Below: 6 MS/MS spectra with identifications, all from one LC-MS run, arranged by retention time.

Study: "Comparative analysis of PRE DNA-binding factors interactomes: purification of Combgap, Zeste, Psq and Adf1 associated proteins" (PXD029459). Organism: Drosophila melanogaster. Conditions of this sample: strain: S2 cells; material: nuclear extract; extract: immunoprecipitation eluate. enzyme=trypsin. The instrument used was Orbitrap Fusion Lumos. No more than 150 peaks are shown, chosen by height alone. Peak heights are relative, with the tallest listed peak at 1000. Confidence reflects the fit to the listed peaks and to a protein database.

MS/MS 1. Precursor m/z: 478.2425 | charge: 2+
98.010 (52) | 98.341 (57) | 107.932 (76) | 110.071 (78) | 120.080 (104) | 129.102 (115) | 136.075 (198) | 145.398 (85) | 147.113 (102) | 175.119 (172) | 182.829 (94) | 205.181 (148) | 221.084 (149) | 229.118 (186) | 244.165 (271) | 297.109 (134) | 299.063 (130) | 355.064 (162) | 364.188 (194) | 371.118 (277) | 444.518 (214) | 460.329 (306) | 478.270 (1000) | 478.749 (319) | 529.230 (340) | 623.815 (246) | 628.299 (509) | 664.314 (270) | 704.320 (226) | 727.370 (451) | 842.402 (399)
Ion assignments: y1 (175.12); y4 (529.23); y5 (628.30); y6 (727.37); y6(2+) (364.19); y7 (842.40); b2 (229.12); Imm-H (110.07)
Possible identities:
1. IDVVC(cam)HGR (confidence 0.99)
Chemical formula: C39H66N14O12S | Backbone bonds with an ion: 5 of 7 | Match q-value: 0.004 | Organism: Drosophila melanogaster | Neutral mass: 954.470 Da | Residues whose order the peaks leave open: C5-G7

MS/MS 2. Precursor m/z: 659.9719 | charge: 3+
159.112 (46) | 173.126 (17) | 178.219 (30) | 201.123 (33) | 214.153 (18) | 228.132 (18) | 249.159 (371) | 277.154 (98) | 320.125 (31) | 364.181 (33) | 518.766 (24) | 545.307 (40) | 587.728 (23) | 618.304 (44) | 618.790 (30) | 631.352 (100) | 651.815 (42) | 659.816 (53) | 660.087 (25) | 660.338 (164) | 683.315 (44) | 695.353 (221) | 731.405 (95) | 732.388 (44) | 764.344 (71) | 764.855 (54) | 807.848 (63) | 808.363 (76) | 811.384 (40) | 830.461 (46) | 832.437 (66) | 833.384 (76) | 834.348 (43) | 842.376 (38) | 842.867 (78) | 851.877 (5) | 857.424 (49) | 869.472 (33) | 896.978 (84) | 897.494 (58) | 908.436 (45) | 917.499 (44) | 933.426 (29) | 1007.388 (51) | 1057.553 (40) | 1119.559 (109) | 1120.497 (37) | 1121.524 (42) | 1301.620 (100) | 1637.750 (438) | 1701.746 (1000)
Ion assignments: y5 (695.35); y9 (1121.52); y12(2+) (764.34); y14 (1701.75); b2 (277.15); b3 (364.18); y5-CH4SO (631.35); y14-CH4SO (1637.75); y14-H2O(2+) (842.38); y14-NH3(2+) (842.87); a2 (249.16); LS-CO internal (173.13); LS internal (201.12)
Possible identities:
1. YLSSYENSTTHPYIM(ox)R (confidence 0.90)
Chemical formula: C87H128N22O29S | Backbone bonds with an ion: 5 of 15 | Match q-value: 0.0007 | Organism: Drosophila melanogaster | Neutral mass: 1976.894 Da | Residues whose order the peaks leave open: Y1-L2, Y5-N7, S8-H11, P12-R16

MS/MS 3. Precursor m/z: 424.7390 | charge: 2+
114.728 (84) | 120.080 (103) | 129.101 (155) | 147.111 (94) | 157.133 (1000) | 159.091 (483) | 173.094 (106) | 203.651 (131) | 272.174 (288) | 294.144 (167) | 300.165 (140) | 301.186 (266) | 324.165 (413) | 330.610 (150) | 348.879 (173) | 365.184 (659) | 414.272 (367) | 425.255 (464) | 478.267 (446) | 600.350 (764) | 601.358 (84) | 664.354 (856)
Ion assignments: y1 (147.11); y2 (294.14); y3 (365.18); y4 (478.27); y5 (664.35); y1-H2O (129.10); y3-CH4SO (301.19); y4-CH4SO (414.27); y5-CH4SO (600.35); y5-NH3(2+) (324.17); a2 (157.13); Imm-W (159.09); y5-CH4SO M+1 (601.36)
Possible identities:
1. ALWIAM(ox)K (confidence 0.99)
Chemical formula: C40H65N9O9S | Backbone bonds with an ion: 5 of 6 | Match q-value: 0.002 | Organism: Drosophila melanogaster | Neutral mass: 847.463 Da | Residues whose order the peaks leave open: A1-L2

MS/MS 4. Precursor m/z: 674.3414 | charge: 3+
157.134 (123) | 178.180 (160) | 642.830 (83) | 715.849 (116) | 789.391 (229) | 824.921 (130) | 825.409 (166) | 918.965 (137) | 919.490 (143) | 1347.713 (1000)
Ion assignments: y8 (919.49); y13(2+) (715.85); y14(2+) (789.39); y15(2+) (824.92); y17(2+) (918.97); a2 (157.13)
Possible identities:
1. ALSTAFNDNPAVASRPFDK (confidence 0.90)
Chemical formula: C89H137N25O29 | Backbone bonds with an ion: 5 of 18 | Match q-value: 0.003 | Neutral mass: 2020.002 Da | Residues whose order the peaks leave open: A1-L2, S3-T4, N7-A11, V12-K19

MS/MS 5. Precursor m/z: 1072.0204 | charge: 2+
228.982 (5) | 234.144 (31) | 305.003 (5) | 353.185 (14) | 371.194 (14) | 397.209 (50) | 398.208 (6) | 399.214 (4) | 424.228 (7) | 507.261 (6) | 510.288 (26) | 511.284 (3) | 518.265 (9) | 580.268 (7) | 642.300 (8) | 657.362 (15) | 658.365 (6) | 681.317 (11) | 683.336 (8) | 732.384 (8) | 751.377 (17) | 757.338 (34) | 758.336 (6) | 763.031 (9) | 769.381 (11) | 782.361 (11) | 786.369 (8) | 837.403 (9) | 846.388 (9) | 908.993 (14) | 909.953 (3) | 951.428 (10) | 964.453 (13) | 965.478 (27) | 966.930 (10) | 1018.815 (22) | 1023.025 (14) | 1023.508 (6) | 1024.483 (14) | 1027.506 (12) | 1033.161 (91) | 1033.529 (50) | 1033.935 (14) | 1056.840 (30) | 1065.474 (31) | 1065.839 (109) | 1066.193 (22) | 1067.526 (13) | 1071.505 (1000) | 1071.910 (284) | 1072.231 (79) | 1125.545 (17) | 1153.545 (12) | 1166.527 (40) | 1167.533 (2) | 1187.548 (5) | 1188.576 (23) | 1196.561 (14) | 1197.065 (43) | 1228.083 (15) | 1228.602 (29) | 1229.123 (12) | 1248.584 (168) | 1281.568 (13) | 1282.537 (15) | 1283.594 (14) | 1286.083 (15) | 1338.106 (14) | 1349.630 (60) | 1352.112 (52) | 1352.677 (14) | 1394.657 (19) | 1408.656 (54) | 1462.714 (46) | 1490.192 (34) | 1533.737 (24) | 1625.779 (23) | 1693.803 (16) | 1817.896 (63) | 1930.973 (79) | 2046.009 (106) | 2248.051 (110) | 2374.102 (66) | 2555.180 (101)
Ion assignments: y7 (751.38); y12 (1248.58); y13 (1349.63); y14 (1462.71); y15 (1625.78); b3 (371.19); b4 (518.27); b5 (681.32); b3-H2O (353.19)
Possible identities:
1. EIQFYLTPAEEAPSGTFSR (confidence 0.90)
Chemical formula: C97H143N23O32 | Backbone bonds with an ion: 6 of 18 | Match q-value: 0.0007 | Organism: Drosophila melanogaster | Neutral mass: 2142.026 Da | Residues whose order the peaks leave open: E1-Q3, P8-A12, P13-R19

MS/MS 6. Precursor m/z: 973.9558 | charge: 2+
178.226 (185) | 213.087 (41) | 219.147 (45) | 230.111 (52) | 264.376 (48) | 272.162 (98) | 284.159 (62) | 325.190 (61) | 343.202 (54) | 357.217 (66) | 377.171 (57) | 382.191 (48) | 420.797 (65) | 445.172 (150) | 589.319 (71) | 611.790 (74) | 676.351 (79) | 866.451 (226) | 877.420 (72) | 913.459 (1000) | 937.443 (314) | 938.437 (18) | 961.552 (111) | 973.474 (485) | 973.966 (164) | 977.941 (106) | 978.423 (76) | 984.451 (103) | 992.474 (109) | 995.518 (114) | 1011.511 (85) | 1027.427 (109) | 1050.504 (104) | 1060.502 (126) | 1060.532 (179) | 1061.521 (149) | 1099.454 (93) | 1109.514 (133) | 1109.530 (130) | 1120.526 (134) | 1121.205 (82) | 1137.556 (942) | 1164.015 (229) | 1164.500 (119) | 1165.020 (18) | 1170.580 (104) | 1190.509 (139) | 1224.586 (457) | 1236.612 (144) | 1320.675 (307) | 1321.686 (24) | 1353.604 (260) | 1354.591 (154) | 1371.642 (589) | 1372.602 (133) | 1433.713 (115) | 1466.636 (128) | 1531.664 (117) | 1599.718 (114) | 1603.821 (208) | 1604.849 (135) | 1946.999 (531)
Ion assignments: y8 (866.45); y9 (995.52); y10 (1109.53); y11 (1224.59); y12 (1371.64); y3-H2O (357.22); y12-NH3 (1354.59); b4-H2O (445.17)
Possible identities:
1. EAFDLFDNEGTGYIEVK (confidence 0.90)
Chemical formula: C88H127N19O31 | Backbone bonds with an ion: 5 of 16 | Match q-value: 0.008 | Neutral mass: 1945.897 Da | Residues whose order the peaks leave open: E1-L5, G10-K17